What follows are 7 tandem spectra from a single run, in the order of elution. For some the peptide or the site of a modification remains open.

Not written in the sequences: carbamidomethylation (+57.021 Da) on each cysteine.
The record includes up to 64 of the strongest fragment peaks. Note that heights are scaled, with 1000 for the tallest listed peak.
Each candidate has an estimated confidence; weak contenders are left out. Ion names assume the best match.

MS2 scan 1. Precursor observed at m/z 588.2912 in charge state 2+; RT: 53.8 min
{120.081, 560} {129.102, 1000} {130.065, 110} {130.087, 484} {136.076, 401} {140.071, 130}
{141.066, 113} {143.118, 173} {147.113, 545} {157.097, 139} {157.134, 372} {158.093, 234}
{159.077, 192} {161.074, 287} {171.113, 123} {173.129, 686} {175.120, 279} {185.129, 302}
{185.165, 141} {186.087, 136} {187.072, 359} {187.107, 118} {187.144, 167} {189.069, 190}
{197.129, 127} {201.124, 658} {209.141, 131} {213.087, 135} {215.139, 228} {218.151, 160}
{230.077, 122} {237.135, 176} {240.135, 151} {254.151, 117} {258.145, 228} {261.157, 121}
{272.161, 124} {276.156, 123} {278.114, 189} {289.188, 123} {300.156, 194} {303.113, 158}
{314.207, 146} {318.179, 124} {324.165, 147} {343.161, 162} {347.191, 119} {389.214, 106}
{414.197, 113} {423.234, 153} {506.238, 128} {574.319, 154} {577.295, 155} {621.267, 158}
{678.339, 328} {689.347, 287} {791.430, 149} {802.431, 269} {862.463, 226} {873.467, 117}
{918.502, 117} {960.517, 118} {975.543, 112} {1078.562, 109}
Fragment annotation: 129.102 y1-H2O+, 130.087 y1-NH3+, 147.113 y1+, 161.074 a2+, 189.069 b2+, 258.145 y2-H2O+, 276.156 y2+, 300.156 int(ALN(deam)), 303.113 b3+, 343.161 int(LN(deam)N), 347.191 y3+, 414.197 int(NALN(deam)), 574.319 y5+, 689.347 y6+, 802.431 y7+, 873.467 y8+
Proposed peptide: GMNALN(deam)NLAEK (confidence 0.95)
Explained intensity: 32%
Stretches of unproven order: G1-M2, N7-L8

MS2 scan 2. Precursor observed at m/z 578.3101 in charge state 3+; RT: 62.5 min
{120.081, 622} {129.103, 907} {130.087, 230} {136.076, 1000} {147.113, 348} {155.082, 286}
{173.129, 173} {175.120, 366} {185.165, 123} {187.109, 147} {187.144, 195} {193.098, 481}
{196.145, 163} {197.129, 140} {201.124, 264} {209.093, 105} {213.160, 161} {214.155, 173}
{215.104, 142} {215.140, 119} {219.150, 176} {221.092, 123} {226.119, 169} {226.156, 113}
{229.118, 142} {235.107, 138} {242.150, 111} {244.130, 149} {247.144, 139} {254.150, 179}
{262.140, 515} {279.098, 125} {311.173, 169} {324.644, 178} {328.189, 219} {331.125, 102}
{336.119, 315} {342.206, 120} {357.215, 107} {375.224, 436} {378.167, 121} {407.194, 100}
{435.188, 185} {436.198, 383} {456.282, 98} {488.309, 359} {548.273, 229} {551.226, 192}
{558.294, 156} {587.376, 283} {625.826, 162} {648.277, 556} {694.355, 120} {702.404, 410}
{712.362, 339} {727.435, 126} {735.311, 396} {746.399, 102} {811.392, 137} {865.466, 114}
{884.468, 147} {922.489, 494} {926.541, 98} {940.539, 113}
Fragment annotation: 129.103 y1-H2O+, 130.087 y1-NH3+, 136.076 immonium Y, 147.113 y1+, 244.130 y2-H2O+, 254.150 int(PGV), 262.140 y2+, 311.173 int(PGVG), 328.189 int(DVL), 331.125 int(NSE), 336.119 int(GYD), 357.215 y3-H2O+, 375.224 y3+, 378.167 int(YDV), 435.188 int(VGYD), 488.309 y4+, 558.294 b5+, 587.376 y5+, 694.355 b7-H2O+, 702.404 y6+, 712.362 b7+, 865.466 y7+, 922.489 y8+
Proposed peptide: VKNSEPGVGYDVLLDK (confidence 0.75)

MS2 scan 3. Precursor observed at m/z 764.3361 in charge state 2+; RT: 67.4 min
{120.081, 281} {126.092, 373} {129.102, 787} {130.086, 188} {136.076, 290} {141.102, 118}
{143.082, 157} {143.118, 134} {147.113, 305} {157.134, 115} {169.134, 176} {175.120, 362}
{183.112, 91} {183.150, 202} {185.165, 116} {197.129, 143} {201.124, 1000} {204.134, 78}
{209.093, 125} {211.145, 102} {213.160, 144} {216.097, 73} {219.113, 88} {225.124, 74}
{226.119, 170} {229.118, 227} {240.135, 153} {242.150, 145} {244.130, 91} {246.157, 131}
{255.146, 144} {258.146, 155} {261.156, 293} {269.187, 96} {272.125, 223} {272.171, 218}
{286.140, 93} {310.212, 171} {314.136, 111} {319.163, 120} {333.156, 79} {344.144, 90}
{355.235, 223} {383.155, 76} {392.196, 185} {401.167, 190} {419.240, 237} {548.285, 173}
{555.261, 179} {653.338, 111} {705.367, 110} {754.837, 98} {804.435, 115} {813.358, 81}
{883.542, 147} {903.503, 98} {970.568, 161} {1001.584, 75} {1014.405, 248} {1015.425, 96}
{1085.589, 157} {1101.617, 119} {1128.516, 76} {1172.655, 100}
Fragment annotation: 129.102 y1-H2O+, 130.086 y1-NH3+, 136.076 immonium Y, 147.113 y1+, 201.124 a2+, 229.118 b2+, 240.135 int(GLS-H2O), 244.130 y2-NH3+, 258.146 int(GLS), 261.156 y2+, 286.140 int(LN(deam)G), 344.144 b3+, 383.155 b4-H2O+, 392.196 y3+, 401.167 b4+, 555.261 y4+
Proposed peptide: DLN(deam)GLSNEEYMNK (confidence 0.90)
Explained intensity: 38%
Stretches of unproven order: D1-L2, L5-E9

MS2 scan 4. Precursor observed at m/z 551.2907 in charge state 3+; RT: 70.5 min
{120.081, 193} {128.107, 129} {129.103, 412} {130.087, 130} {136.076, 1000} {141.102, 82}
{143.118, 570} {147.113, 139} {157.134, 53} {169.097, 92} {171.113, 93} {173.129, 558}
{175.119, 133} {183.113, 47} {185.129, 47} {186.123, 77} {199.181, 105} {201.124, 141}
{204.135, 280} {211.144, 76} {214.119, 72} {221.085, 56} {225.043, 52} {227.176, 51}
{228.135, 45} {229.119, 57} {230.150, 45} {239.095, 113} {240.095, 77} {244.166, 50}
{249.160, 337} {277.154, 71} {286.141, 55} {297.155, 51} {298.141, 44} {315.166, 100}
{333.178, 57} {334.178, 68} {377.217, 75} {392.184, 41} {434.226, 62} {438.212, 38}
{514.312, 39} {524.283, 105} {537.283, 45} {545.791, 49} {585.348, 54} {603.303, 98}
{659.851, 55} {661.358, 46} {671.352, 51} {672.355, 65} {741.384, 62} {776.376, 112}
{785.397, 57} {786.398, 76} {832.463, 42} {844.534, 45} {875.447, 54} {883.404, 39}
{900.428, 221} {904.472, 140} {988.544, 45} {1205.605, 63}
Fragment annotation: 129.103 y1-H2O+, 130.087 y1-NH3+, 136.076 immonium Y, 143.118 a2+, 147.113 y1+, 171.113 b2+, 186.123 y2-H2O+, 201.124 int(ID-CO), 204.135 y2+, 228.135 int(NL), 229.119 int(ID), 249.160 int(LY-CO), 277.154 int(LY), 315.166 y3-H2O+, 333.178 y3+, 334.178 b3+, 392.184 int(YID), 434.226 y4+, 537.283 y10-NH3++, 545.791 y10++, 603.303 y11++, 659.851 y12++, 661.358 y6+, 741.384 y13++, 776.376 y7+, 904.472 y8+, 1205.605 y11+
Proposed peptide: GLYIDSVKDNLTEGK (confidence 0.75)

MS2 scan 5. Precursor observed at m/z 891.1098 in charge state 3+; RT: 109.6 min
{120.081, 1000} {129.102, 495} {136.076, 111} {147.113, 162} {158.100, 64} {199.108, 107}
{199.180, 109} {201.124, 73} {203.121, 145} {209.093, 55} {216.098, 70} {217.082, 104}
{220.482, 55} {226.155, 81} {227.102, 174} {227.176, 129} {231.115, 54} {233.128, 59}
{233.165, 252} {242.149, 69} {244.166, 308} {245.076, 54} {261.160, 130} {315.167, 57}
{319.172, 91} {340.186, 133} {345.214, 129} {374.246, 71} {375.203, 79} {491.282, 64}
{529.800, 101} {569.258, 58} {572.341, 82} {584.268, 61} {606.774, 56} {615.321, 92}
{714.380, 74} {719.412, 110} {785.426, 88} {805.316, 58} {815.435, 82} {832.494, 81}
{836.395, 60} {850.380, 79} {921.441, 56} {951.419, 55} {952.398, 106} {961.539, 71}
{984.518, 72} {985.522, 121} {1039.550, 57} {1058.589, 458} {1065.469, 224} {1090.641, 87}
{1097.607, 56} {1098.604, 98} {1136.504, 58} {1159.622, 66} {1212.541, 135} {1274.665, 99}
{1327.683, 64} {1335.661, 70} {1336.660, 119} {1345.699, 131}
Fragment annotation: 120.081 immonium F, 129.102 y1-H2O+, 147.113 y1+, 199.108 int(TP), 209.093 int(PE-H2O), 216.098 int(TN), 217.082 int(DT), 226.155 y2-H2O+, 227.102 int(PE), 233.165 a2+, 244.166 y2+, 261.160 b2+, 315.167 int(KGE), 340.186 int(PEL), 345.214 y3+, 375.203 int(NFI), 529.800 y9++, 572.341 y5+, 606.774 b10++, 714.380 int(PELFNI), 719.412 y6+, 832.494 y7+, 850.380 b7+, 951.419 b8+, 961.539 y8+, 1058.589 y9+, 1065.469 b9+, 1212.541 b10+, 1274.665 y11+, 1327.683 y12-H2O+, 1335.661 parent++, 1345.699 y12+
Proposed peptide: FIKGECDTNFIADTPELFNITPK picked at isotope +1 (confidence 0.99)
Explained intensity: 67%
Stretches of unproven order: F1-I2, K3-D7, D13-T14, N19-I20

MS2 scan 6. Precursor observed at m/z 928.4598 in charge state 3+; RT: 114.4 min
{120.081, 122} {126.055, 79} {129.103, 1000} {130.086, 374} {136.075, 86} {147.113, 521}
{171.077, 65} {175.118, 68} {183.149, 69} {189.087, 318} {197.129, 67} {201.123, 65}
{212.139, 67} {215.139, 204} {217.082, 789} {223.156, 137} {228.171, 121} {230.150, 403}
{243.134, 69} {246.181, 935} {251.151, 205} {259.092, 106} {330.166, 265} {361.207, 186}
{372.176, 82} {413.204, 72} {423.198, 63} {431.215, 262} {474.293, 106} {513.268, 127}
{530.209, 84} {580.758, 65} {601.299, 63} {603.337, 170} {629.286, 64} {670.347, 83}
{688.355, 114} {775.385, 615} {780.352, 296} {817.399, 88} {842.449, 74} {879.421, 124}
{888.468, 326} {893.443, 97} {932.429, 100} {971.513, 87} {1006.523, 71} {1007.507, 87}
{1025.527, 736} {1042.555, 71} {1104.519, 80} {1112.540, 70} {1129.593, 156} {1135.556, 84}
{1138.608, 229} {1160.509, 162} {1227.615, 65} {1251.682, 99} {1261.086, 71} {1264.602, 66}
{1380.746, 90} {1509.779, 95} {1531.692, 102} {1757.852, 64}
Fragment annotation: 129.103 y1-H2O+, 130.086 y1-NH3+, 147.113 y1+, 189.087 a2+, 197.129 int(IT-H2O), 212.139 int(TK-H2O), 215.139 int(IT), 217.082 b2+, 223.156 int(IH-CO), 228.171 y2-H2O+, 230.150 int(TK), 243.134 int(EI), 246.181 y2+, 251.151 int(IH), 259.092 int(EE), 330.166 b3+, 361.207 y3+, 372.176 int(LEE), 413.204 b4-H2O+, 423.198 int(HIGD), 431.215 b4+, 474.293 y4+, 513.268 y9++, 580.758 b10++, 603.337 y5+, 670.347 b6-H2O+, 688.355 b6+, 775.385 y7+, 817.399 b7+, 879.421 b15++, 888.468 y8+, 932.429 b8+, 1007.507 y9-H2O+, 1025.527 y9+, 1112.540 y19++, 1138.608 y10+, 1160.509 b10+, 1251.682 y11+, 1380.746 y12+, 1509.779 y13+, 1531.692 b13+, 1757.852 b15+
Proposed peptide: SEITKEEDNNLEELIHIGDELDVK picked at isotope +1 (confidence 0.99)
Explained intensity: 83%
Stretches of unproven order: S1-E2, G18-D19

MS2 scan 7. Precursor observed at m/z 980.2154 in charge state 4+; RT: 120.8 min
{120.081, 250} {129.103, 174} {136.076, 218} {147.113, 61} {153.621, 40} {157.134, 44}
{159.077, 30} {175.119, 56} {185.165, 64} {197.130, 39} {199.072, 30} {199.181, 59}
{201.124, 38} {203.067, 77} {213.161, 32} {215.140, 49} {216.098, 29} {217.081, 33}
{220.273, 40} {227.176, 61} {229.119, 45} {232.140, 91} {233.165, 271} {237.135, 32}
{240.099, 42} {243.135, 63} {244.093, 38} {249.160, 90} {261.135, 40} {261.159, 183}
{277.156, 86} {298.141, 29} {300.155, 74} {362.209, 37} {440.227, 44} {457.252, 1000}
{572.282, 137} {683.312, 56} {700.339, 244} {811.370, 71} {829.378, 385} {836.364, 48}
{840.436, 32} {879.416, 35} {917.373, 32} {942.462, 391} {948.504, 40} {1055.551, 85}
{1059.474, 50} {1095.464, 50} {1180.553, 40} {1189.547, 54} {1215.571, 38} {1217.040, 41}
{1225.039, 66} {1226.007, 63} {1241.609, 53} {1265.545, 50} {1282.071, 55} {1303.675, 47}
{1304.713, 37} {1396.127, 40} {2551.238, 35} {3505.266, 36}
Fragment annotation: 120.081 immonium F, 175.119 y1+, 199.072 int(SE-H2O), 199.181 int(IL-CO), 201.124 int(VT), 203.067 int(SD), 215.140 int(LE-CO), 216.098 int(DQ-CO), 217.081 int(SE), 227.176 int(IL), 229.119 int(LD), 232.140 y2+, 233.165 a2+, 243.135 int(LE), 244.093 int(DQ), 261.159 b2+, 300.155 int(DAI), 362.209 b3+, 440.227 y4-NH3+, 457.252 y4+, 572.282 y5+, 683.312 y6-NH3+, 700.339 y6+, 811.370 y7-H2O+, 829.378 y7+, 942.462 y8+, 1055.551 y9+, 1225.039 b22++, 1241.609 y11+
Proposed peptide: LFTSESVTEGHPDKMCDQISDAILDAILEQDPQGR picked at isotope +2 (confidence 0.70); alternatively LFTSESVTEGHPDKMCDQ(deam)ISDAILDAILEQDPQGR picked at isotope +1 (confidence 0.15)
Either deamidation, or the instrument picked a heavier isotope.

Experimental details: Cell pellets lysed by bead beating in TEAB/NaDOC/B-PER, TCA precipitation, reduction, alkylation, trypsin digestion, HLB SPE; nanoLC C18 (EASY-nLC 1200) with Q Exactive Plus Orbitrap, DDA top 10, label-free quantification. Peptides were produced with trypsin as the protease. Which fragmentation method? HCD.